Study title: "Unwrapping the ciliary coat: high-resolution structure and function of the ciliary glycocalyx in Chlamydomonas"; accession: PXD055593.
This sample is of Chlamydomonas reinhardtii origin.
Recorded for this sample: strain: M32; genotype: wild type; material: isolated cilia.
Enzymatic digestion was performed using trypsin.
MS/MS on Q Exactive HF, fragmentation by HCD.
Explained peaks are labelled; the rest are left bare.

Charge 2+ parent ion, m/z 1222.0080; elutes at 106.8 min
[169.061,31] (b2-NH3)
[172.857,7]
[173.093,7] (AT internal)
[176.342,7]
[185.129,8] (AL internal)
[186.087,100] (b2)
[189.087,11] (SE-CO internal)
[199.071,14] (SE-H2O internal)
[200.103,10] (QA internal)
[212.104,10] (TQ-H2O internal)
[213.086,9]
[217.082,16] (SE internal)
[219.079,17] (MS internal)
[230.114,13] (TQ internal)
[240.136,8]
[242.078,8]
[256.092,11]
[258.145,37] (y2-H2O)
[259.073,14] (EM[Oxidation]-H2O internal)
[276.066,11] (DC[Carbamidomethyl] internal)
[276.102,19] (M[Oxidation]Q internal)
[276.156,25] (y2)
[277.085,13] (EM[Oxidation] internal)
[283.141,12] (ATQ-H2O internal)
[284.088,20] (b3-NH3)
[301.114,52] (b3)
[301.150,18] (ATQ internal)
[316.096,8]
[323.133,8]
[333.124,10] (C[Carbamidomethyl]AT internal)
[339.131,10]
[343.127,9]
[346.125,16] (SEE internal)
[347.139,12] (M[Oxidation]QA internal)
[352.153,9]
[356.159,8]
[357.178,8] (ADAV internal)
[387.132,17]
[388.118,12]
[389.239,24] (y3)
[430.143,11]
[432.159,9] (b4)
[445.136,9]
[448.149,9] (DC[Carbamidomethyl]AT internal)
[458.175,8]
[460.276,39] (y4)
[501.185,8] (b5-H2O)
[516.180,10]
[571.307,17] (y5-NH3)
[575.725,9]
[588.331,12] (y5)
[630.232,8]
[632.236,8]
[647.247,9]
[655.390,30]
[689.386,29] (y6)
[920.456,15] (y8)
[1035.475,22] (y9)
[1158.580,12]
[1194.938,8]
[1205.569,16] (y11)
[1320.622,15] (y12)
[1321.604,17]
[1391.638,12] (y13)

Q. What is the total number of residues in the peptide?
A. A total of 22 residues.

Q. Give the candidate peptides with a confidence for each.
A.
  NADMSEEM[Oxidation]QADAVDC[Carbamidomethyl]ATQALEK	0.85
  NADM[Oxidation]SEEMQADAVDC[Carbamidomethyl]ATQALEK	0.10

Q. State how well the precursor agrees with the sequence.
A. The calculated value is m/z 1222.0065, and the resulting error is +1.2 ppm.

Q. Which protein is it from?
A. Dynein 8 kDa light chain, flagellar outer arm (Q39580), residues 12 to 33.